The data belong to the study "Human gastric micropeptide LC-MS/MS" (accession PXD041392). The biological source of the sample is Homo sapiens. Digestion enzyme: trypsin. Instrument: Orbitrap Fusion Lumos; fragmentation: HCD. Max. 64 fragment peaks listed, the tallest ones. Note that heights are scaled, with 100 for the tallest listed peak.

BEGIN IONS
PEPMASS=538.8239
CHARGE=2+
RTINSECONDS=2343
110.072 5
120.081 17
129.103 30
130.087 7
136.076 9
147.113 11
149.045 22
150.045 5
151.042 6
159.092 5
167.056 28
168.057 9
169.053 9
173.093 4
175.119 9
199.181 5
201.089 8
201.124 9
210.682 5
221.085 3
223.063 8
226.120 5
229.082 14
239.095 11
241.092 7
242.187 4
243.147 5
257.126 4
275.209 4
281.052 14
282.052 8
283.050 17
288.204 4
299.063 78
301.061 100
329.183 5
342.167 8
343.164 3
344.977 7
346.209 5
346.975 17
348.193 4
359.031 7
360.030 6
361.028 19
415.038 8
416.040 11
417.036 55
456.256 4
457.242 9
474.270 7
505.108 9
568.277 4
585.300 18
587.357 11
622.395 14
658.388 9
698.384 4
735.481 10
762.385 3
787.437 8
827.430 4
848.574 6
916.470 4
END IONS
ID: [Acetyl]-ADLIAYLKK [0.35]; alternatively none of these [0.65]
Neutral mass: 1075.633 Da
Annotation:
147.113: y_1 +K
275.209: y_2 +K
622.395: y_5 +AYL
735.481: y_6 +I
229.082: b_2 +[Acetyl]-AD
342.167: b_3 +L
129.103: y_1-H2O
130.087: y_1-NH3
201.089: a_2
136.076: Imm-Y